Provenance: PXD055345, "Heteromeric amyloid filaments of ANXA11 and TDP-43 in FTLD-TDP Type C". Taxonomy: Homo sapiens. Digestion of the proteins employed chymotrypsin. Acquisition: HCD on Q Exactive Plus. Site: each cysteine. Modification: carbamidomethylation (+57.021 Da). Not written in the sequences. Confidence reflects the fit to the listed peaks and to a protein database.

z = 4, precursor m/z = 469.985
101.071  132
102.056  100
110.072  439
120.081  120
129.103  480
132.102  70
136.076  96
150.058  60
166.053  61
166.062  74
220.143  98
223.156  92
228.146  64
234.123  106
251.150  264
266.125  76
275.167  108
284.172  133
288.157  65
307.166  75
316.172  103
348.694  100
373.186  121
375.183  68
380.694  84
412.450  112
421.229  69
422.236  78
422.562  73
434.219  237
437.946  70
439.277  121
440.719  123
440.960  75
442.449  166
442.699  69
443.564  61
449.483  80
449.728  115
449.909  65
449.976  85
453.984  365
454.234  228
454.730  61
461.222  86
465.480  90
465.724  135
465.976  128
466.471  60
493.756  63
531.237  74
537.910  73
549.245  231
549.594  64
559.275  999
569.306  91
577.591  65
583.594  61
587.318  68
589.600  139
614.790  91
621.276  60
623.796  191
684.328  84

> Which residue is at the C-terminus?
M (methionine).

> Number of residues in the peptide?
The peptide has 16 residues.

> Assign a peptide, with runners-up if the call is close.
ARM(ox)KQEPVRTDDGRAM
Certainty: firm, 99%

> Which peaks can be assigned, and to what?
imm Q: 101.071
imm E: 102.056
y1: 150.058
b2: 228.146
y5-H2O++: 266.125
b5-H2O++: 307.166
b5++: 316.172
y10+++: 373.186
b3: 375.183
b6++: 380.694
y4: 434.219
b4-CH4SO: 439.277
b11+++: 443.564
precursor-CH4SO++++: 453.984
internal QEPV: 454.234
precursor-H2O++++: 465.480
precursor-NH3++++: 465.724
precursor-NH3++++ isotope: 465.976
y5-H2O: 531.237
y5: 549.245
y10++: 559.275
internal PVRTD: 569.306
y11-H2O++: 614.790
y11++: 623.796
internal PVRTDD: 684.328

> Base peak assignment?
The signal at m/z 559.275 corresponds to y10++, namely the last 10 residues (PVRTDDGRAM), charge 2+.

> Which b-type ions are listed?
b2, b3, b5, b6 and b11.

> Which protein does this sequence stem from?
Rho-related GTP-binding protein RhoB (RHOB, P62745), residues 132 to 147.